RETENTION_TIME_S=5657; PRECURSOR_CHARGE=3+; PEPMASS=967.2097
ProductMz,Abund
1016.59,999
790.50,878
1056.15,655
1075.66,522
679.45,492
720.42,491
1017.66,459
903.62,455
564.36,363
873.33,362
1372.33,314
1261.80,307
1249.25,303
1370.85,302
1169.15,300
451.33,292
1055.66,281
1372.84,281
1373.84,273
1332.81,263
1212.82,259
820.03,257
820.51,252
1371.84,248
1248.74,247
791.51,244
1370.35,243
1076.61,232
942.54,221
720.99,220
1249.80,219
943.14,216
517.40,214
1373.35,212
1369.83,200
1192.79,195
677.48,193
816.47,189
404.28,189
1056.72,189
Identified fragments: 404.28 b1; 451.33 y1; 517.40 b2; 564.36 y2; 677.48 b3; 679.45 y3; 720.42 b10^2; 790.50 b4; 791.51 b4 M+1; 816.47 y4; 820.03 b12^2; 903.62 y5; 942.54 y15^2; 1016.59 b6; 1017.66 b6 M+1; 1055.66 y17^2; 1075.66 y7; 1076.61 y7 M+1; 1212.82 b8; 1248.74 y20^2; 1261.80 y9; 1332.81 y10
Candidate sequences:
1. [TMTpro]-VIC[Carbamidomethyl]LPEPVNLQASVTASHDLK[TMTpro] (confidence 99%)
Chemical formula: C116[13C]14H217N29[15N]4O38S; Calculated monoisotopic mass: 2898.6134 Da; Error: -2.1 ppm; Residues whose order the peaks leave open: P5-E6, P7-V8, N9-L10, S13-V14, T15-A16

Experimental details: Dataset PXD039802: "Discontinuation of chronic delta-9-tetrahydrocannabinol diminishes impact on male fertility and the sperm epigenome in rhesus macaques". Sample from Macaca mulatta. Recorded for this sample: run type: fraction series; material: seminal fluid; mixed conditions: pre-THC, moderate THC, heavy THC and post-discontinuation samples plus pooled reference. Peptides were produced with trypsin as the protease. These spectra were measured on Orbitrap Fusion. Fragment m/z values are accurate only to about 0.5.